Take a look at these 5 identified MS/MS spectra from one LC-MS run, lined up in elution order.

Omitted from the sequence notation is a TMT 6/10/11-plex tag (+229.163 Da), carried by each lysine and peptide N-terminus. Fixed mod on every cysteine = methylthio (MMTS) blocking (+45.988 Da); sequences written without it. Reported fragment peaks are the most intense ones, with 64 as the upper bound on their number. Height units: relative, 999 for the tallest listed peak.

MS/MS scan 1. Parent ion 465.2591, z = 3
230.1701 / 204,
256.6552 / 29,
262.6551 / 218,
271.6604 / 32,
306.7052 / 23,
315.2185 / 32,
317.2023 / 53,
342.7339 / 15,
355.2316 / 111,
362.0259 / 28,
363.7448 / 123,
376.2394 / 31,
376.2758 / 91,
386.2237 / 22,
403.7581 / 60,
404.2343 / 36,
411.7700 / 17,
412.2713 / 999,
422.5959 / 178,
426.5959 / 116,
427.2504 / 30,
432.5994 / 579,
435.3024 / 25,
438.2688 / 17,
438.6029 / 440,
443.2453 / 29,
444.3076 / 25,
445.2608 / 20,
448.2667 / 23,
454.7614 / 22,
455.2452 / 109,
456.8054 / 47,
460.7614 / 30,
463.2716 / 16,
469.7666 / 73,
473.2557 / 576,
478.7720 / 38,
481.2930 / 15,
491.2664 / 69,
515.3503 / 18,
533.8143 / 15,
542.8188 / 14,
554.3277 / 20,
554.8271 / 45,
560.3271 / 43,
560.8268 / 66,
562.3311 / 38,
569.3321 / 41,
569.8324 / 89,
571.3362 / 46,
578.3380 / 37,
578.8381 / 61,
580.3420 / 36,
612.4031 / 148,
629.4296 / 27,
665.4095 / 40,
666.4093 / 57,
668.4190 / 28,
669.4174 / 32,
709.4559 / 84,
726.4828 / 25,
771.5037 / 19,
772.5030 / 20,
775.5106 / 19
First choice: SSS(+79.97)PPPRK
P(correct): 0.98
Modified residues: phosphorylation on S3 | Chemical formula: C52[13C]8H103N14[15N]2O19P | Neutral mass: 1392.755 Da
Annotation:
230.1701 / 204 intact tag,
256.6552 / 29 unknown,
262.6551 / 218 unknown,
271.6604 / 32 unknown,
306.7052 / 23 y3-NH3^2+,
315.2185 / 32 y3^2+,
317.2023 / 53 b1,
342.7339 / 15 unknown,
355.2316 / 111 y4-NH3^2+,
362.0259 / 28 unknown,
363.7448 / 123 y4^2+,
376.2394 / 31 a2,
376.2758 / 91 y1,
386.2237 / 22 b2-H2O,
403.7581 / 60 y5-NH3^2+,
404.2343 / 36 b2,
411.7700 / 17 unknown,
412.2713 / 999 y5^2+,
422.5959 / 178 unknown,
426.5959 / 116 unknown,
427.2504 / 30 unknown,
432.5994 / 579 prec-H3PO4^3+,
435.3024 / 25 unknown,
438.2688 / 17 unknown,
438.6029 / 440 unknown,
443.2453 / 29 unknown,
444.3076 / 25 unknown,
445.2608 / 20 unknown,
448.2667 / 23 internal-PPPR,
454.7614 / 22 unknown,
455.2452 / 109 unknown,
456.8054 / 47 unknown,
460.7614 / 30 b7-H3PO4^2+,
463.2716 / 16 unknown,
469.7666 / 73 unknown,
473.2557 / 576 b3-H3PO4,
478.7720 / 38 unknown,
481.2930 / 15 unknown,
491.2664 / 69 unknown,
515.3503 / 18 y2-NH3,
533.8143 / 15 unknown,
542.8188 / 14 unknown,
554.3277 / 20 unknown,
554.8271 / 45 unknown,
560.3271 / 43 unknown,
560.8268 / 66 unknown,
562.3311 / 38 unknown,
569.3321 / 41 unknown,
569.8324 / 89 unknown,
571.3362 / 46 unknown,
578.3380 / 37 unknown,
578.8381 / 61 unknown,
580.3420 / 36 unknown,
612.4031 / 148 y3-NH3,
629.4296 / 27 y3,
665.4095 / 40 unknown,
666.4093 / 57 unknown,
668.4190 / 28 unknown,
669.4174 / 32 unknown,
709.4559 / 84 y4-NH3,
726.4828 / 25 y4,
771.5037 / 19 unknown,
772.5030 / 20 unknown,
775.5106 / 19 unknown

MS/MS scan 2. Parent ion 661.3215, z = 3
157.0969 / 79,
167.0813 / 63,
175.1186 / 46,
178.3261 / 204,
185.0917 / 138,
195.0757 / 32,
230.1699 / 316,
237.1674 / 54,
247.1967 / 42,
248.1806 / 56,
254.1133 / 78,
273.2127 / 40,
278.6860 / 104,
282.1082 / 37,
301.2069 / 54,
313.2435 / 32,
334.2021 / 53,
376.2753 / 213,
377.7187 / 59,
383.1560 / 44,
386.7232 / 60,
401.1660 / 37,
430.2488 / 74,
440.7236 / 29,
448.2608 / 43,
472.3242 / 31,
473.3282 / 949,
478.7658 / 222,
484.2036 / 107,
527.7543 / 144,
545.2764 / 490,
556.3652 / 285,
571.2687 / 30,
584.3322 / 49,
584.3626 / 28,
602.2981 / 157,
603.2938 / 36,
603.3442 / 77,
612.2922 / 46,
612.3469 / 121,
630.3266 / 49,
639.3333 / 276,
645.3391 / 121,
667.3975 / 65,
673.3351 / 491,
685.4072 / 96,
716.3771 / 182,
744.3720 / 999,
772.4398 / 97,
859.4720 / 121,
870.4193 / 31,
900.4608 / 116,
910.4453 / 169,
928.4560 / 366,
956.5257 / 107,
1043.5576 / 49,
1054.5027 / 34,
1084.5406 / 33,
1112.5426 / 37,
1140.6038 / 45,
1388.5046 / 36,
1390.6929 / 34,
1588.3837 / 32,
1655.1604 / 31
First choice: AEDGAAPSPSSET(+79.97)PK
P(correct): 0.99
Modified residues: phosphorylation on T13 | Chemical formula: C75[13C]8H135N18[15N]2O33P | Neutral mass: 1980.943 Da
Annotation:
157.0969 / 79 internal-PS-CO,
167.0813 / 63 internal-PS-H2O,
175.1186 / 46 unknown,
178.3261 / 204 unknown,
185.0917 / 138 internal-PS,
195.0757 / 32 unknown,
230.1699 / 316 intact tag,
237.1674 / 54 y2^2+,
247.1967 / 42 unknown,
248.1806 / 56 unknown,
254.1133 / 78 unknown,
273.2127 / 40 a1,
278.6860 / 104 y3-H3PO4^2+,
282.1082 / 37 unknown,
301.2069 / 54 b1,
313.2435 / 32 unknown,
334.2021 / 53 unknown,
376.2753 / 213 y1,
377.7187 / 59 unknown,
383.1560 / 44 unknown,
386.7232 / 60 y5-H3PO4^2+,
401.1660 / 37 internal-PSSE,
430.2488 / 74 b2,
440.7236 / 29 unknown,
448.2608 / 43 unknown,
472.3242 / 31 unknown,
473.3282 / 949 y2,
478.7658 / 222 y7-H3PO4^2+,
484.2036 / 107 unknown,
527.7543 / 144 y7^2+,
545.2764 / 490 b3,
556.3652 / 285 y3-H3PO4,
571.2687 / 30 y8^2+,
584.3322 / 49 unknown,
584.3626 / 28 unknown,
602.2981 / 157 b4,
603.2938 / 36 unknown,
603.3442 / 77 unknown,
612.2922 / 46 unknown,
612.3469 / 121 unknown,
630.3266 / 49 unknown,
639.3333 / 276 unknown,
645.3391 / 121 a5,
667.3975 / 65 unknown,
673.3351 / 491 b5,
685.4072 / 96 y4-H3PO4,
716.3771 / 182 a6,
744.3720 / 999 b6,
772.4398 / 97 y5-H3PO4,
859.4720 / 121 y6-H3PO4,
870.4193 / 31 y5,
900.4608 / 116 a8,
910.4453 / 169 b8-H2O,
928.4560 / 366 b8,
956.5257 / 107 y7-H3PO4,
1043.5576 / 49 y8-H3PO4,
1054.5027 / 34 y7,
1084.5406 / 33 a10,
1112.5426 / 37 b10,
1140.6038 / 45 y9-H3PO4,
1388.5046 / 36 unknown,
1390.6929 / 34 unknown,
1588.3837 / 32 unknown,
1655.1604 / 31 unknown

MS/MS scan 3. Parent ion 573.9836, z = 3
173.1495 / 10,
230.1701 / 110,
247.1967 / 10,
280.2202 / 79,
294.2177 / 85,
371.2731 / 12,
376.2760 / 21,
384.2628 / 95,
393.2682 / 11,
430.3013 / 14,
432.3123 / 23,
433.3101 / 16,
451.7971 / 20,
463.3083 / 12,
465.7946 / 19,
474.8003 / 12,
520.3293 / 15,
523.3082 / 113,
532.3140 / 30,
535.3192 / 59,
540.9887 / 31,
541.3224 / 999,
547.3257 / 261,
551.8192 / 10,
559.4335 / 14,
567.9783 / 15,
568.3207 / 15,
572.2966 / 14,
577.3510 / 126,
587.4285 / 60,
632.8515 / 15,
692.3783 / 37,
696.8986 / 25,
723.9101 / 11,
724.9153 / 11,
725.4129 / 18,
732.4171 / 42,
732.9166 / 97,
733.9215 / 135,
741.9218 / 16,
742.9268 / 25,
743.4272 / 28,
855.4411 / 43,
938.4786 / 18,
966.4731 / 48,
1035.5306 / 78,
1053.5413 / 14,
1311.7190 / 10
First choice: KPT(+79.97)YDGGSK
P(correct): 0.99
Modified residues: phosphorylation on T3 | Chemical formula: C65[13C]12H126N14[15N]3O24P | Neutral mass: 1718.929 Da
Annotation:
173.1495 / 10 unknown,
230.1701 / 110 intact tag,
247.1967 / 10 unknown,
280.2202 / 79 unknown,
294.2177 / 85 b1^2+,
371.2731 / 12 unknown,
376.2760 / 21 y1,
384.2628 / 95 b3-H3PO4^2+,
393.2682 / 11 unknown,
430.3013 / 14 unknown,
432.3123 / 23 unknown,
433.3101 / 16 unknown,
451.7971 / 20 unknown,
463.3083 / 12 y2,
465.7946 / 19 b4-H3PO4^2+,
474.8003 / 12 unknown,
520.3293 / 15 y3,
523.3082 / 113 b5-H3PO4^2+,
532.3140 / 30 unknown,
535.3192 / 59 unknown,
540.9887 / 31 unknown,
541.3224 / 999 prec-H3PO4^3+,
547.3257 / 261 unknown,
551.8192 / 10 b6-H3PO4^2+,
559.4335 / 14 a1,
567.9783 / 15 prec-H2O^3+,
568.3207 / 15 unknown,
572.2966 / 14 b5^2+,
577.3510 / 126 y4,
587.4285 / 60 b1,
632.8515 / 15 unknown,
692.3783 / 37 y5,
696.8986 / 25 unknown,
723.9101 / 11 unknown,
724.9153 / 11 unknown,
725.4129 / 18 unknown,
732.4171 / 42 unknown,
732.9166 / 97 unknown,
733.9215 / 135 unknown,
741.9218 / 16 unknown,
742.9268 / 25 unknown,
743.4272 / 28 unknown,
855.4411 / 43 y6,
938.4786 / 18 y7-H3PO4,
966.4731 / 48 unknown,
1035.5306 / 78 y8-H3PO4,
1053.5413 / 14 unknown,
1311.7190 / 10 unknown

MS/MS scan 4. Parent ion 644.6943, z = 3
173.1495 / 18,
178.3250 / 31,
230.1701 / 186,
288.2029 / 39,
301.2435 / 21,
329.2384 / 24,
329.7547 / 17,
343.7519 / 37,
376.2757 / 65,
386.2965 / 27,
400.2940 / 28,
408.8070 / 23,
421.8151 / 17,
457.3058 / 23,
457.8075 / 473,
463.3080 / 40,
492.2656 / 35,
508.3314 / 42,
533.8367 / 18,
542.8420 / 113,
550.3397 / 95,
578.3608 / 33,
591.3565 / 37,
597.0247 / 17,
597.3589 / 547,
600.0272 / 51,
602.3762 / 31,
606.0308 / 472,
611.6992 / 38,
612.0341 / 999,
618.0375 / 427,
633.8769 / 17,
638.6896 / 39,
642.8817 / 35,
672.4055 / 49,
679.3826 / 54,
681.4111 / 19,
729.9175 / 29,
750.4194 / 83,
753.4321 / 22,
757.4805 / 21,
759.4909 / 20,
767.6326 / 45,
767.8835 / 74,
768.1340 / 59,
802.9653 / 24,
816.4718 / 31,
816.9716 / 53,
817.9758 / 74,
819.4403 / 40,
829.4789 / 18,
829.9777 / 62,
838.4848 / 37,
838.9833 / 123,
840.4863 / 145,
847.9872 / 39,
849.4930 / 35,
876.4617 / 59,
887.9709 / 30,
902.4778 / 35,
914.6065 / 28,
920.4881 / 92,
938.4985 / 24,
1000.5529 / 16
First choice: VKIDTS(+79.97)AESSK
P(correct): 0.95
Modified residues: phosphorylation on S6 | Chemical formula: C72[13C]12H146N16[15N]3O29P | Neutral mass: 1931.061 Da
Annotation:
173.1495 / 18 unknown,
178.3250 / 31 unknown,
230.1701 / 186 intact tag,
288.2029 / 39 unknown,
301.2435 / 21 a1,
329.2384 / 24 b1,
329.7547 / 17 unknown,
343.7519 / 37 b2^2+,
376.2757 / 65 y1,
386.2965 / 27 unknown,
400.2940 / 28 b3^2+,
408.8070 / 23 unknown,
421.8151 / 17 unknown,
457.3058 / 23 unknown,
457.8075 / 473 b4^2+,
463.3080 / 40 y2,
492.2656 / 35 unknown,
508.3314 / 42 b5^2+,
533.8367 / 18 unknown,
542.8420 / 113 b6-H3PO4^2+,
550.3397 / 95 y3,
578.3608 / 33 b7-H3PO4^2+,
591.3565 / 37 unknown,
597.0247 / 17 unknown,
597.3589 / 547 unknown,
600.0272 / 51 unknown,
602.3762 / 31 unknown,
606.0308 / 472 unknown,
611.6992 / 38 unknown,
612.0341 / 999 prec-H3PO4^3+,
618.0375 / 427 unknown,
633.8769 / 17 unknown,
638.6896 / 39 prec-H2O^3+,
642.8817 / 35 b8-H3PO4^2+,
672.4055 / 49 unknown,
679.3826 / 54 y4,
681.4111 / 19 unknown,
729.9175 / 29 b10-H3PO4^2+,
750.4194 / 83 y5,
753.4321 / 22 y10-H3PO4^2+,
757.4805 / 21 unknown,
759.4909 / 20 unknown,
767.6326 / 45 unknown,
767.8835 / 74 unknown,
768.1340 / 59 unknown,
802.9653 / 24 unknown,
816.4718 / 31 unknown,
816.9716 / 53 unknown,
817.9758 / 74 unknown,
819.4403 / 40 y6-H3PO4,
829.4789 / 18 unknown,
829.9777 / 62 unknown,
838.4848 / 37 unknown,
838.9833 / 123 unknown,
840.4863 / 145 unknown,
847.9872 / 39 unknown,
849.4930 / 35 unknown,
876.4617 / 59 unknown,
887.9709 / 30 unknown,
902.4778 / 35 unknown,
914.6065 / 28 b4,
920.4881 / 92 y7-H3PO4,
938.4985 / 24 unknown,
1000.5529 / 16 unknown

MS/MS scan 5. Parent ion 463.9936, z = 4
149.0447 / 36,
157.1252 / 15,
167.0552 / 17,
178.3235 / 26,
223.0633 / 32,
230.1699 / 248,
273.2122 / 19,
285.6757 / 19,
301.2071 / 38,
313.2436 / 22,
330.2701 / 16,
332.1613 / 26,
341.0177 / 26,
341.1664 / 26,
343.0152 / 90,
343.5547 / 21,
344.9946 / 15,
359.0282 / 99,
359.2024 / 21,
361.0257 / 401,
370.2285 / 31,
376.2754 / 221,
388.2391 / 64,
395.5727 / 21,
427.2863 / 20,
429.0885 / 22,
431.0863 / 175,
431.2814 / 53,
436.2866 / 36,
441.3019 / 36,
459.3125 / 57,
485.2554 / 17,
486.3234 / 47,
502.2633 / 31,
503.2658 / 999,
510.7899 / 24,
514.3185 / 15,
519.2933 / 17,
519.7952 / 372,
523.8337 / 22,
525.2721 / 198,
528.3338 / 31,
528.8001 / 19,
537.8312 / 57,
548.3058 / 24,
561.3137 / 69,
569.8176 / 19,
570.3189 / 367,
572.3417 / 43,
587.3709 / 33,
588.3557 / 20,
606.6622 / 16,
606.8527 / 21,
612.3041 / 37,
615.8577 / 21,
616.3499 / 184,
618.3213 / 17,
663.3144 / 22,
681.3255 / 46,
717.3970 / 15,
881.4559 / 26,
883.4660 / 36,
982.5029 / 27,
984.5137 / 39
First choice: ASDITKS(+79.97)SCK
P(correct): 0.98
Modified residues: phosphorylation on S7 | Chemical formula: C66[13C]12H137N15[15N]3O26PS2 | Neutral mass: 1851.945 Da
Annotation:
149.0447 / 36 unknown,
157.1252 / 15 unknown,
167.0552 / 17 unknown,
178.3235 / 26 unknown,
223.0633 / 32 unknown,
230.1699 / 248 intact tag,
273.2122 / 19 a1,
285.6757 / 19 unknown,
301.2071 / 38 b1,
313.2436 / 22 unknown,
330.2701 / 16 unknown,
332.1613 / 26 unknown,
341.0177 / 26 unknown,
341.1664 / 26 y4-H3PO4^2+,
343.0152 / 90 unknown,
343.5547 / 21 unknown,
344.9946 / 15 unknown,
359.0282 / 99 unknown,
359.2024 / 21 unknown,
361.0257 / 401 unknown,
370.2285 / 31 b2-H2O,
376.2754 / 221 y1,
388.2391 / 64 b2,
395.5727 / 21 unknown,
427.2863 / 20 unknown,
429.0885 / 22 unknown,
431.0863 / 175 unknown,
431.2814 / 53 unknown,
436.2866 / 36 unknown,
441.3019 / 36 internal-TK-H2O,
459.3125 / 57 internal-TK,
485.2554 / 17 b3-H2O,
486.3234 / 47 unknown,
502.2633 / 31 unknown,
503.2658 / 999 b3,
510.7899 / 24 unknown,
514.3185 / 15 unknown,
519.2933 / 17 unknown,
519.7952 / 372 y5-H3PO4^2+,
523.8337 / 22 unknown,
525.2721 / 198 y2,
528.3338 / 31 unknown,
528.8001 / 19 unknown,
537.8312 / 57 b6^2+,
548.3058 / 24 unknown,
561.3137 / 69 unknown,
569.8176 / 19 unknown,
570.3189 / 367 y6-H3PO4^2+,
572.3417 / 43 b7-H3PO4^2+,
587.3709 / 33 unknown,
588.3557 / 20 a4,
606.6622 / 16 unknown,
606.8527 / 21 unknown,
612.3041 / 37 y3,
615.8577 / 21 b8-H3PO4^2+,
616.3499 / 184 b4,
618.3213 / 17 prec^3+,
663.3144 / 22 unknown,
681.3255 / 46 y4-H3PO4,
717.3970 / 15 b5,
881.4559 / 26 unknown,
883.4660 / 36 unknown,
982.5029 / 27 unknown,
984.5137 / 39 unknown

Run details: Sample from Mus musculus. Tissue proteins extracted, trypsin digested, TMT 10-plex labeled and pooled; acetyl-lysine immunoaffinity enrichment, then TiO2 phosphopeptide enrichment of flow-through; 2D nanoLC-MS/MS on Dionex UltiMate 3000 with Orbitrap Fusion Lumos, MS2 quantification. Sample details: strain: C57BL/6J; material: quadriceps muscle; extract: TiO2 phosphopeptide enrichment (acetyl-lysine flow-through); sex: male; mixed groups: young, aged, aged + Corylin, pooled reference. Proteolysis: trypsin. The spectra were recorded on Orbitrap Fusion Lumos.